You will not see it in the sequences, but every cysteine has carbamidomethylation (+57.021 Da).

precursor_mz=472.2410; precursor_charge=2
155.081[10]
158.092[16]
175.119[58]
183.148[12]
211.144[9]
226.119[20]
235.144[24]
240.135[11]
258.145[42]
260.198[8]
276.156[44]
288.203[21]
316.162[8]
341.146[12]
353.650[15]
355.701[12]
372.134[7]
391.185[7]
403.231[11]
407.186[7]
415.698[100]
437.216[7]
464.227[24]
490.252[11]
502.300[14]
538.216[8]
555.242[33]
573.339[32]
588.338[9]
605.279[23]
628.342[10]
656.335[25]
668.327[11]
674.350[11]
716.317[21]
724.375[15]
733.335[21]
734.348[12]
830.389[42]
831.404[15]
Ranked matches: {"LPQDVDEK": "99%"}
Modified residues: none
Monoisotopic mass: 942.4658 Da
Matched intensity: 52%
Backbone bonds with an ion: 6 of 7
Precursor neutral mass: 942.467 Da
Residues the ladder does not order: E7-K8
Annotation: 276.16 is y2, 391.19 is y3, 490.25 is y4, 605.28 is y5, 733.34 is y6, 830.39 is y7, 415.70 is y7^2+, 211.14 is b2, 668.33 is b6, 258.15 is y2-H2O, 716.32 is y6-NH3, 407.19 is y7-NH3^2+, 183.15 is a2, 226.12 is PQ internal, 341.15 is PQD internal, 555.24 is PQDVD internal

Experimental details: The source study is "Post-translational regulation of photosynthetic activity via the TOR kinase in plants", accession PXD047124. The sample derives from Nicotiana benthamiana. The digesting enzyme was trypsin. Acquired on Q Exactive with HCD.